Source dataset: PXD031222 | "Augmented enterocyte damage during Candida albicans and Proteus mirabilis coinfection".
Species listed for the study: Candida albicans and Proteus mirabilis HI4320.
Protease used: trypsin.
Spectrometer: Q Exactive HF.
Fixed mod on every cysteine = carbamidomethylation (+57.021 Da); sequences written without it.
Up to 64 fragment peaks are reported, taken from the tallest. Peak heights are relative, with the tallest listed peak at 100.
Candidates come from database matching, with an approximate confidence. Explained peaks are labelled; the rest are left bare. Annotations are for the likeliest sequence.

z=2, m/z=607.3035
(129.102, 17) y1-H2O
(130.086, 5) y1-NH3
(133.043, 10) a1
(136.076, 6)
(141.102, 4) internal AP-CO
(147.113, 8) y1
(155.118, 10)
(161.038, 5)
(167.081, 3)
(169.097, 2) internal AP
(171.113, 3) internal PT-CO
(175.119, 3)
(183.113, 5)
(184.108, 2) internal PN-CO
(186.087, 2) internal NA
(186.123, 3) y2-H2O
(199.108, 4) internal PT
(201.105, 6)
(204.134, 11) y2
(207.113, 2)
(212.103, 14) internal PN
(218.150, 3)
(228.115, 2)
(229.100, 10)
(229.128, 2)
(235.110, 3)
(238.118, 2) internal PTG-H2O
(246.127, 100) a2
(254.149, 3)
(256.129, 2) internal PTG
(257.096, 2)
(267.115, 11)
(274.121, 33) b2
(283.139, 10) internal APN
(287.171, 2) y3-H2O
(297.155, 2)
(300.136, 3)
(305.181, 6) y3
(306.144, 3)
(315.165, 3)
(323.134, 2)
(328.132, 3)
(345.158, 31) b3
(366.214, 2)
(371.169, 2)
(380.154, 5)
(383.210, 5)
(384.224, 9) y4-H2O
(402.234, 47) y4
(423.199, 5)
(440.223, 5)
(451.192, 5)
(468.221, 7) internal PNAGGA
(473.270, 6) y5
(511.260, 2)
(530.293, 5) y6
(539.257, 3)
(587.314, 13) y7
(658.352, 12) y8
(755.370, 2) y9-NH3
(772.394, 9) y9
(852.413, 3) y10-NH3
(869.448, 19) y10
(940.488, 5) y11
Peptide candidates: {"CLAPNAGGAPTGK": "secure"}
Modifications: only the fixed ones
Monoisotopic mass: 1212.5921 Da
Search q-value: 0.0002
Protein: Superoxide dismutase (sodB, B4EWM7)
Residues: 80-92
Taxon: Proteus mirabilis
Precursor neutral mass: 1212.592 Da
Termini: one end was not made by the enzyme